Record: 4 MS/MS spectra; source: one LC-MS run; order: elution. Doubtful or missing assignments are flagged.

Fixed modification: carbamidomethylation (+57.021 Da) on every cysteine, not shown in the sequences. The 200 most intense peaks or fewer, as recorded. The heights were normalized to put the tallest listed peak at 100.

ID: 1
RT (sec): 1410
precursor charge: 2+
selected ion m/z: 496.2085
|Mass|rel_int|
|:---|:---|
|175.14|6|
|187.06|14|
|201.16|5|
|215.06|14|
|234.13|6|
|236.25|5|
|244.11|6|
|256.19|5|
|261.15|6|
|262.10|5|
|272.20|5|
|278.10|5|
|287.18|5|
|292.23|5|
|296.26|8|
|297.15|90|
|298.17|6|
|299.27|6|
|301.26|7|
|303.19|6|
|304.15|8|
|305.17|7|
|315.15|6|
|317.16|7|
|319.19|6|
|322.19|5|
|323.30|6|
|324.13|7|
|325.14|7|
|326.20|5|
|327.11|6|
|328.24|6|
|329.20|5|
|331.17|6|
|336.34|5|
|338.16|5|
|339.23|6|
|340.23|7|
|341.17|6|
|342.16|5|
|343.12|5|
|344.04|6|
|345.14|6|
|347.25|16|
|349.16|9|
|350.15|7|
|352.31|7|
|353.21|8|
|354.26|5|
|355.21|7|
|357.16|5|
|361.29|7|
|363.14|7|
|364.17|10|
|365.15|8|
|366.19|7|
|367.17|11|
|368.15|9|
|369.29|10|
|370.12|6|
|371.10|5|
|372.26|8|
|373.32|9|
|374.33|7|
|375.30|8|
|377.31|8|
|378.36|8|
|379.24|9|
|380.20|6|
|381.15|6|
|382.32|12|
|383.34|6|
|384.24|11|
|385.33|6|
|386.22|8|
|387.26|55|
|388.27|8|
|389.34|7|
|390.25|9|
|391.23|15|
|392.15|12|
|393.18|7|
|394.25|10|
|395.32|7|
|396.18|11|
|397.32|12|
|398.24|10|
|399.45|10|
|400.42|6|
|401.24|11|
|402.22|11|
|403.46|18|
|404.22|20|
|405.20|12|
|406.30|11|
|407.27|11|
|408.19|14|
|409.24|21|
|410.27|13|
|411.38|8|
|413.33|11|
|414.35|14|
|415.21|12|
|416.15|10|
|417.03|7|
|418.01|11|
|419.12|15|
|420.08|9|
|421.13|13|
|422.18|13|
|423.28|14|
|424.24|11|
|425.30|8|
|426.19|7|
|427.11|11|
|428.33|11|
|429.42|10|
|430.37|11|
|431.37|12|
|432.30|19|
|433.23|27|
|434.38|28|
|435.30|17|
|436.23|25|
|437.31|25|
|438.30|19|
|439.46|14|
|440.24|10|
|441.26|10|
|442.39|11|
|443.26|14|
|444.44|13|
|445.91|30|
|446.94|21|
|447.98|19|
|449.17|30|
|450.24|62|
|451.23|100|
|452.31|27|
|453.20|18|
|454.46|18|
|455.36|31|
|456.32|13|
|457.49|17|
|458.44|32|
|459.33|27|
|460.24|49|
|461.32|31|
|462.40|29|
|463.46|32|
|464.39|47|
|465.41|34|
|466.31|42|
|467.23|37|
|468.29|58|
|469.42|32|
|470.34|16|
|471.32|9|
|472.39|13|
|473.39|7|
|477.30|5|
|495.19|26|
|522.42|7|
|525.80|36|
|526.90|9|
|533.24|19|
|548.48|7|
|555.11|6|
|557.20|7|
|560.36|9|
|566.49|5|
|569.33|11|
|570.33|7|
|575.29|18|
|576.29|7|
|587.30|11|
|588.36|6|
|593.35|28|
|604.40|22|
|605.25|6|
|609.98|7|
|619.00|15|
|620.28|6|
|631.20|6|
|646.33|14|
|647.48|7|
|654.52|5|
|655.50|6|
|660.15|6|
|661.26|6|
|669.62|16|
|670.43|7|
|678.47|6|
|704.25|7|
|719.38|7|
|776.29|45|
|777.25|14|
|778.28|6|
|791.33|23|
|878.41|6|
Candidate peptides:
#1 DVGDAEGDGR via the M+1 peak, 0.50
Peak annotations: 175.14 y1 +R, 347.25 y3 +DG, 404.22 y4 +G, 533.24 y5 +E, 604.40 y6 +A, 719.38 y7 +D, 776.29 y8 +G, 215.06 b2 +DV, 272.20 b3 +G, 387.26 b4 +D, 458.44 b5 +A, 587.30 b6 +E, 369.29 b4-18, 569.33 b6-18, 388.27 b4 isotope, 588.36 b6 isotope, 605.25 y6 isotope, 777.25 y8 isotope

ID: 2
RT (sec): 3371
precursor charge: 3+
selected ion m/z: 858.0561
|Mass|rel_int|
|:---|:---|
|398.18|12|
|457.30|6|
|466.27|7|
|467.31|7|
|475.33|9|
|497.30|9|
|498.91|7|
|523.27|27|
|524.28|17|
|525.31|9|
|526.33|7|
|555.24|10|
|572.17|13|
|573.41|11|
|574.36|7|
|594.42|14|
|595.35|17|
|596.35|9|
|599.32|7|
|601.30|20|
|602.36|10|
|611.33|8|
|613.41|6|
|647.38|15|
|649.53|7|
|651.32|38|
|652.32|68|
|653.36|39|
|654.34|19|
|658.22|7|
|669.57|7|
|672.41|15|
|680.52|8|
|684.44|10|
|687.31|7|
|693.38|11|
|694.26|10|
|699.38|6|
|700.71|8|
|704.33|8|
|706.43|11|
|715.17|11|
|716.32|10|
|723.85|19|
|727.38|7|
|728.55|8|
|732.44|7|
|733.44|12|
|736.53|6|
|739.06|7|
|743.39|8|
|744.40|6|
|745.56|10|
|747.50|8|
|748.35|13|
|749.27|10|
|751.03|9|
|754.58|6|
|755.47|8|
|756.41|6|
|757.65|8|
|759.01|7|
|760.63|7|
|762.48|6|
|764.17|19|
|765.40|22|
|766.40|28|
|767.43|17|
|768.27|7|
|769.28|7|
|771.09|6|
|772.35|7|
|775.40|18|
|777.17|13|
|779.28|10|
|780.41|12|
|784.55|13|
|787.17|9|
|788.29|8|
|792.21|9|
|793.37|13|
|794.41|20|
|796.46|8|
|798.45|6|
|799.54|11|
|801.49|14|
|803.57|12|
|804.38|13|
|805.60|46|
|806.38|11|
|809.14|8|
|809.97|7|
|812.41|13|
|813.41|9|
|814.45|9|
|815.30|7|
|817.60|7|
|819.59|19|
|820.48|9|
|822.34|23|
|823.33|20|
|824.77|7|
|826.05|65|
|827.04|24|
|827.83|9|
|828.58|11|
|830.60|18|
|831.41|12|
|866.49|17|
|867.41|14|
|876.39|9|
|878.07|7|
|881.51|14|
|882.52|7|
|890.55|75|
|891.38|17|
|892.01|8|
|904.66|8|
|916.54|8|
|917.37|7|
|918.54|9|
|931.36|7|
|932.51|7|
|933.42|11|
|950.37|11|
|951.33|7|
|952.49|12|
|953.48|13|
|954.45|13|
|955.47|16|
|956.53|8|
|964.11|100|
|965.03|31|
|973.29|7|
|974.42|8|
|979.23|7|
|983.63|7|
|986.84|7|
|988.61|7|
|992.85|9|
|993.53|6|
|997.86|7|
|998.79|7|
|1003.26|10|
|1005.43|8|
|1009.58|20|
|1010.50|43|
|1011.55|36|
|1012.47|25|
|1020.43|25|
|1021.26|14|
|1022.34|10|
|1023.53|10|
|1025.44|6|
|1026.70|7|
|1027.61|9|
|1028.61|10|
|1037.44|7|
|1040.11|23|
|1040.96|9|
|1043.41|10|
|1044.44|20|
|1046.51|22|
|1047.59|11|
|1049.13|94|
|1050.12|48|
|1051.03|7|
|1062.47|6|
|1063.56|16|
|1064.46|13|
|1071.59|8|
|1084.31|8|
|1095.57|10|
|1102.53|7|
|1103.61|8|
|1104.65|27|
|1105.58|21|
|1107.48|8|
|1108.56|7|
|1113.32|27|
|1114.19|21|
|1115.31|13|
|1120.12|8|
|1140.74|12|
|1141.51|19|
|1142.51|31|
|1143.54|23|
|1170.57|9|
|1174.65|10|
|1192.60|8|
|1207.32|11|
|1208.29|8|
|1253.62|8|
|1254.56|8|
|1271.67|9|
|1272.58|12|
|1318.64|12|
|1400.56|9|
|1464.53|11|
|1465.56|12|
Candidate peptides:
#1 SAGMQGLFGYLSDHSSNATGDTQAR via the M+1 peak, 0.98
Modified residues: none
Elemental formula: C106H163N33O40S
Organism: Trypanosoma cruzi
Peak annotations: 647.38 y6, 748.35 y7 +T, 933.42 y9 +NA, 1107.48 y11 +SS, 890.55 y17^2, 964.11 y18^2 +F, 1207.32 y23^2, 1464.53 b14, 475.33 y4 or b5, 723.85 y14^2 or b14-18^2, 1020.43 y10 or y19^2, 1049.13 y20^2 or b21^2, 1465.56 b14 isotope

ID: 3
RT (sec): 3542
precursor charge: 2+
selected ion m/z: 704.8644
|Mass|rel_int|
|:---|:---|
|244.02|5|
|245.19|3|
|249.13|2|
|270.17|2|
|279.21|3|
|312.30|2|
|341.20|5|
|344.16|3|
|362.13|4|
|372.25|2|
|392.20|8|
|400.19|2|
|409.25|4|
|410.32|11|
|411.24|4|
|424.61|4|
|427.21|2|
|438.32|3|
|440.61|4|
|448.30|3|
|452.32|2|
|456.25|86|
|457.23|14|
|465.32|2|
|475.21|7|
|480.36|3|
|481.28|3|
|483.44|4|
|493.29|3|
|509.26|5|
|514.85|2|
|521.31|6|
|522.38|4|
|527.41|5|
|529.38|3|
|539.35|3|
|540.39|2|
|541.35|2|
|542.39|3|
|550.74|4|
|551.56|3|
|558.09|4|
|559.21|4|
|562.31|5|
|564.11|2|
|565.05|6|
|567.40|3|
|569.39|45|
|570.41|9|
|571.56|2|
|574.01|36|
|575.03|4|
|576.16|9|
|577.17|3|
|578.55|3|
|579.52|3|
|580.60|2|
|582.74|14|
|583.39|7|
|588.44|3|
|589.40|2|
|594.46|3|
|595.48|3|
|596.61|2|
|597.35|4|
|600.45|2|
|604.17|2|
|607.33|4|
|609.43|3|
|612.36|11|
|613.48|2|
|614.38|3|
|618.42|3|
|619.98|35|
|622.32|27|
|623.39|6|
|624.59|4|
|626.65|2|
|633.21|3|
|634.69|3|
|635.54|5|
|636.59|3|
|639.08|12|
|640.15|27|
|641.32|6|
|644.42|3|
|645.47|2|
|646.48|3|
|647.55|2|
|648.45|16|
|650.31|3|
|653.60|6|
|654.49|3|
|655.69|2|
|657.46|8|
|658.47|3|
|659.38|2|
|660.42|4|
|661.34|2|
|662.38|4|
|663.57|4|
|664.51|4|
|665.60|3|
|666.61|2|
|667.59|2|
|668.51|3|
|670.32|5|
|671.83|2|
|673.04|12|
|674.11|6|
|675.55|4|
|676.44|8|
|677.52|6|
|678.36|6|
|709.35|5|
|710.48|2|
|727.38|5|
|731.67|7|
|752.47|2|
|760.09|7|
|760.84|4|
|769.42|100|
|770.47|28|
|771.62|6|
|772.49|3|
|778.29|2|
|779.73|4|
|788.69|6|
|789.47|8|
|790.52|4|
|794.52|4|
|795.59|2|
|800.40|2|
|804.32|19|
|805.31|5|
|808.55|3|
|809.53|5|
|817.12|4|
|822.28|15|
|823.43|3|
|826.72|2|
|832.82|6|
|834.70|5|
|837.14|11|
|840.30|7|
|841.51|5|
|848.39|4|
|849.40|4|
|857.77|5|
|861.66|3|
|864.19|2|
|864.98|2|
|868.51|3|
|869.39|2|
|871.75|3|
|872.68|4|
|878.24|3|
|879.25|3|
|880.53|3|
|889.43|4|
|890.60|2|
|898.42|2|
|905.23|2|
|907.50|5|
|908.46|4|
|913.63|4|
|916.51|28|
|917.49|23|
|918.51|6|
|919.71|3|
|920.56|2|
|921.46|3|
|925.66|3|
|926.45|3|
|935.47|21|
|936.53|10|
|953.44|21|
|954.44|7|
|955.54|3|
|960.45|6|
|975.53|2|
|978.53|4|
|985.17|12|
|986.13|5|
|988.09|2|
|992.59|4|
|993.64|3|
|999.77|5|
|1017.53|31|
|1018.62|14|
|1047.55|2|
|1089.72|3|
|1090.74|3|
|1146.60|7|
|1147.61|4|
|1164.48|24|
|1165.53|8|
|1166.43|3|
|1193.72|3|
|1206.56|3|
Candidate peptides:
#1 IMM(ox)TFSIIPS(fo)PK, 0.90
Modified residues: oxidation on M3 and formylation on S10
Elemental formula: C64H105N13O18S2
Mass error: +0.0 ppm
Peak annotations: 456.25 y4, 569.39 y5 +I, 769.42 y7 +SI, 916.51 y8 +F, 1017.53 y9 +T, 1164.48 y10 +M(ox), 582.74 y10^2, 648.45 y11^2 +M, 392.20 b3 +IMM(ox), 493.29 b4 +T, 640.15 b5 +F, 727.38 b6 +S, 953.44 b8 +II, 1146.60 y10-18, 574.01 y10-18^2, 475.21 b4-18, 622.32 b5-18, 822.28 b7-18, 935.47 b8-18, 612.36 a5, 457.23 y4 isotope, 570.41 y5 isotope, 623.39 b5-18 isotope, 641.32 b5 isotope, 770.47 y7 isotope, 823.43 b7-18 isotope, 936.53 b8-18 isotope, 954.44 b8 isotope, 1018.62 y9 isotope

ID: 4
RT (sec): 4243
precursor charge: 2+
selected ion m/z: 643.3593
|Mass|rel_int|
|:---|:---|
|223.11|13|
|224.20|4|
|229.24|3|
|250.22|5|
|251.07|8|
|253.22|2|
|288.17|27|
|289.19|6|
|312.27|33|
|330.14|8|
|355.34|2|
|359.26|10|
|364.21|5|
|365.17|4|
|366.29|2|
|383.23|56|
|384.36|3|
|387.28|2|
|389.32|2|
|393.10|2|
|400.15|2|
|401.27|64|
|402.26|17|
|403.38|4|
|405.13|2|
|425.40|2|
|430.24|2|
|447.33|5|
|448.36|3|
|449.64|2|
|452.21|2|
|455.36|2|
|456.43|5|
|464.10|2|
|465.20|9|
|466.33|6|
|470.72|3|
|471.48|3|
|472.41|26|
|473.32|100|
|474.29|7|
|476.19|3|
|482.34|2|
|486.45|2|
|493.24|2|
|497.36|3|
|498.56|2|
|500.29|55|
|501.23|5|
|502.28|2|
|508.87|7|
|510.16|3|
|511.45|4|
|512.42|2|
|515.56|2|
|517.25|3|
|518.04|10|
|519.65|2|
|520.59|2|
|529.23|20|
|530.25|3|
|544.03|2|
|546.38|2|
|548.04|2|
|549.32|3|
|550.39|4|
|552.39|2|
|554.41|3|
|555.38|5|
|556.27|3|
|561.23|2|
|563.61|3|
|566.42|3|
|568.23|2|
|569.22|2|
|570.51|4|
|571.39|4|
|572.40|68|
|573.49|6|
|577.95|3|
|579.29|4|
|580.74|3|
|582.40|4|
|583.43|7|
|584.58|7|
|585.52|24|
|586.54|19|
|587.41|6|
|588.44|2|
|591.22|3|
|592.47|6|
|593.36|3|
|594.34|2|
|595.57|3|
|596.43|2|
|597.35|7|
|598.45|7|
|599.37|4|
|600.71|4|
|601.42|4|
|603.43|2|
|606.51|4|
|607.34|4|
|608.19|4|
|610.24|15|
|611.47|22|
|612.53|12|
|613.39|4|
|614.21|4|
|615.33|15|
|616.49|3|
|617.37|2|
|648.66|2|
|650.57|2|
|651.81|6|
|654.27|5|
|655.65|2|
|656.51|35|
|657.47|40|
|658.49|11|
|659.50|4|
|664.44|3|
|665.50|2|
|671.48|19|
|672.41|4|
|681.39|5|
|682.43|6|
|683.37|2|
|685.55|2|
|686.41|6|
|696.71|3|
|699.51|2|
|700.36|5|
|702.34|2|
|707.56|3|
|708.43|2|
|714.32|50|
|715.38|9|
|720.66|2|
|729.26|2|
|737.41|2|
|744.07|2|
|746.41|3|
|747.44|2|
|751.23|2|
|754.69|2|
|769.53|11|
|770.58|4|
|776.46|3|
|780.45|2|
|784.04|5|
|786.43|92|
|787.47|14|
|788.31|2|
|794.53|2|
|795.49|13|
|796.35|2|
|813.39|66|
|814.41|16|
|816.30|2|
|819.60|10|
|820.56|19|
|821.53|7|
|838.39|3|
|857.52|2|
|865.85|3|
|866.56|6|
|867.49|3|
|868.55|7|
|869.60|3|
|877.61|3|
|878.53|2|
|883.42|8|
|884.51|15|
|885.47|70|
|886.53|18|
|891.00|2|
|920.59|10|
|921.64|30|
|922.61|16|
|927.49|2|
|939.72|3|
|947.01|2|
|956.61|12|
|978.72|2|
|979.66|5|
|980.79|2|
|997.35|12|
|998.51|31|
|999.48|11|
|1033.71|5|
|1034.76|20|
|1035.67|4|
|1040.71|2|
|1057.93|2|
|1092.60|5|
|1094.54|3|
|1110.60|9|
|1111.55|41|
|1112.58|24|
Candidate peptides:
#1 (fo)-TVTAVDVVNALR, 0.90
Modified residues: formylation on the N-terminus
Elemental formula: C55H96N16O19
Mass error: +0.2 ppm
Organism: Trypanosoma cruzi
Peak annotations: 288.17 y2 +LR, 359.26 y3 +A, 473.32 y4 +N, 572.40 y5 +V, 671.48 y6 +V, 786.43 y7 +D, 885.47 y8 +V, 956.61 y9 +A, 529.23 y10^2 +T, 330.14 b3 +(fo)-TVT, 401.27 b4 +A, 500.29 b5 +V, 615.33 b6 +D, 714.32 b7 +V, 813.39 b8 +V, 998.51 b10 +NA, 1111.55 b11 +L, 383.23 b4-18, 482.34 b5-18, 795.49 b8-18, 1094.54 b11-17, 384.36 b4-18 isotope, 402.26 b4 isotope, 474.29 y4 isotope, 501.23 b5 isotope, 573.49 y5 isotope, 616.49 b6 isotope, 672.41 y6 isotope, 715.38 b7 isotope, 787.47 y7 isotope, 796.35 b8-18 isotope, 814.41 b8 isotope, 886.53 y8 isotope, 999.48 b10 isotope, 1112.58 b11 isotope

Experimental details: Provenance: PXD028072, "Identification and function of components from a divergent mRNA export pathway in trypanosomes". The sample comes from Trypanosoma cruzi Dm28c. The sample: strain: Dm28c; treatment: pull-down bait TcSub2. The proteins were cleaved with trypsin. For these measurements the instrument was LTQ Orbitrap XL ETD. Fragment masses are of low resolution, good to about 0.5 m/z.